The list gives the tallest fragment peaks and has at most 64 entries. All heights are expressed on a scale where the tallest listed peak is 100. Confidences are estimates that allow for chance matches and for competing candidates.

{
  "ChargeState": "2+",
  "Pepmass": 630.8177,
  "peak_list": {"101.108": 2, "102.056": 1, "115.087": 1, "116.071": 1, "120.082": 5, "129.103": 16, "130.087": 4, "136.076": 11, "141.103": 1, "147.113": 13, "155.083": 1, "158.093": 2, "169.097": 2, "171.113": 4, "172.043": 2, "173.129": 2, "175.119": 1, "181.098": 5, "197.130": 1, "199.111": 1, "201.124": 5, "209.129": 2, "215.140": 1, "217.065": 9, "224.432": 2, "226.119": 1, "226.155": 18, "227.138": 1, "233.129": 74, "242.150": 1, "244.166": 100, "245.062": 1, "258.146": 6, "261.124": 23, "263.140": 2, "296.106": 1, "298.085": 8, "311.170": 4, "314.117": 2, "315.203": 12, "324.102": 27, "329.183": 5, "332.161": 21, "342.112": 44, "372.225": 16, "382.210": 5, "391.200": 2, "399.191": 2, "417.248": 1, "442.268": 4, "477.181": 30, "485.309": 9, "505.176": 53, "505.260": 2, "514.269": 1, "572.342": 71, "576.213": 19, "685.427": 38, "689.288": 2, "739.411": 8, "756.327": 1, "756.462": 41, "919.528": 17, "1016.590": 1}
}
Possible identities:
- C[Pyro-carbamidomethyl]TPYAISLGAPK | medium, 75%
- anything else | very low, 25%
Peak labels:
| m/z | ion |
|---|---|
| 147.113 | y1 |
| 244.166 | y2 |
| 315.203 | y3 |
| 372.225 | y4 |
| 485.309 | y5 |
| 572.342 | y6 |
| 685.427 | y7 |
| 756.462 | y8 |
| 919.528 | y9 |
| 245.062 | b2 |
| 342.112 | b3 |
| 505.176 | b4 |
| 576.213 | b5 |
| 129.103 | y1-H2O |
| 130.087 | y1-NH3 |
| 226.155 | y2-H2O |
| 227.138 | y2-NH3 |
| 324.102 | b3-H2O |
| 217.065 | a2 |
| 314.117 | a3 |
| 477.181 | a4 |
| 141.103 | internal-AP-CO |
| 169.097 | internal-AP |
| 171.113 | internal-LG |
| 173.129 | internal-IS-CO |
| 201.124 | internal-IS |
| 226.119 | internal-GAP |
| 233.129 | internal-PY-CO |
| 242.150 | internal-LGA |
| 258.146 | internal-SLG |
| 261.124 | internal-PY |
| 329.183 | internal-SLGA |
| 332.161 | internal-PYA |
| 101.108 | imm. K |
| 136.076 | imm. Y |

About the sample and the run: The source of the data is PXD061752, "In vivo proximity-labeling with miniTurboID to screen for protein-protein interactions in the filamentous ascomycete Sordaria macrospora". Sample species: Sordaria macrospora. Digested with trypsin. Instrument = Q Exactive HF. Fragment m/z values are singly charged equivalents where a charge could be assigned, and as recorded otherwise.